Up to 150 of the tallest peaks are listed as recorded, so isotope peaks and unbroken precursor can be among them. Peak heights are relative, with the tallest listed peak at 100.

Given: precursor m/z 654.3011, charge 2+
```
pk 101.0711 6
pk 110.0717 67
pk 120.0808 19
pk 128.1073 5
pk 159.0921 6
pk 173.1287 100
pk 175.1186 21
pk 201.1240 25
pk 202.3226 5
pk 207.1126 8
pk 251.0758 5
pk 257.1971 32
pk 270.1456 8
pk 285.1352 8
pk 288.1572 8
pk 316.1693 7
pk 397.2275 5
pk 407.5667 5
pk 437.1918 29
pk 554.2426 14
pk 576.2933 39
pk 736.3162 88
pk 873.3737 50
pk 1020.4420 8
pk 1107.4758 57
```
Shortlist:
  TVSFHC[Carbamidomethyl]GTGWR: 0.99
Modified residues: carbamidomethylation on C6
Chemical formula: C57H82N18O16S
Calculated monoisotopic mass: 1306.5877 Da
Backbone bonds with an ion: 6 of 10
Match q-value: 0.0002
Protein match: Rhodanese domain-containing protein (TPE_1769, S6A0L5)
Protein positions: 414-424
Measured neutral mass: 1306.588 Da
Peak labels: 110.0717 [imm H], 120.0808 [imm F], 159.0921 [imm W], 173.1287 [a2+], 175.1186 [y1+], 201.1240 [b2+], 270.1456 [b3-H2O+], 285.1352 [int(FH)], 288.1572 [b3+], 437.1918 [y7++], 554.2426 [y9++], 576.2933 [y5+], 736.3162 [y6+], 873.3737 [y7+], 1020.4420 [y8+], 1107.4758 [y9+]

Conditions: The sample: organism: Treponema pedis; material: cell pellet. The sample was digested using trypsin. Data acquired on Q Exactive.